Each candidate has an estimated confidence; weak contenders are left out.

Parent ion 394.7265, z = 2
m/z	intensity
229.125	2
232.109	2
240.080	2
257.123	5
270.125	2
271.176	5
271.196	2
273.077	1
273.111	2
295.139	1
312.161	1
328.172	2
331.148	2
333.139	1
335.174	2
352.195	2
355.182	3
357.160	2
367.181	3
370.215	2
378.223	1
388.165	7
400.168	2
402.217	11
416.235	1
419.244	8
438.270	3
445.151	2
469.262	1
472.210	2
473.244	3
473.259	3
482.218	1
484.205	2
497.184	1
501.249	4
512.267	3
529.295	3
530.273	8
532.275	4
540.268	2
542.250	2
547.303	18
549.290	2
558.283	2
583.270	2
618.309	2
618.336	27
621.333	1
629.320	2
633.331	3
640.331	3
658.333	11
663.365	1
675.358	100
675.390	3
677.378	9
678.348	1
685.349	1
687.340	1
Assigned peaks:
m/z 419.244: y(3) +MIR
m/z 547.303: y(4) +Q
m/z 618.336: y(5) +A
m/z 675.358: y(6) +G
m/z 370.215: b(4)
m/z 501.249: b(5) +M
m/z 271.176: y(2)-NH3
m/z 402.217: y(3)-NH3
m/z 529.295: y(4)-H2O
m/z 530.273: y(4)-NH3
m/z 658.333: y(6)-NH3
m/z 352.195: b(4)-H2O
m/z 257.123: internal GAQ
m/z 388.165: internal GAQM
Candidate: LGAQMIR (0.99)
Mods: none | Precursor mass error: +1.3 ppm | Intensity explained: 68% | Backbone bonds with an ion: 5 of 6 | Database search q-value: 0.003 | Protein's organism: Caulobacter vibrioides | Cleavage: one end was not made by the enzyme

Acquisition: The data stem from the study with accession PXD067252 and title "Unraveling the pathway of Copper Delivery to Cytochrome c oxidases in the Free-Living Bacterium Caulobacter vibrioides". The analysed material came from Caulobacter vibrioides NA1000. Recorded for this sample: strain: NA1000; material: whole cells. The digest was prepared with trypsin. The data come from timsTOF Pro.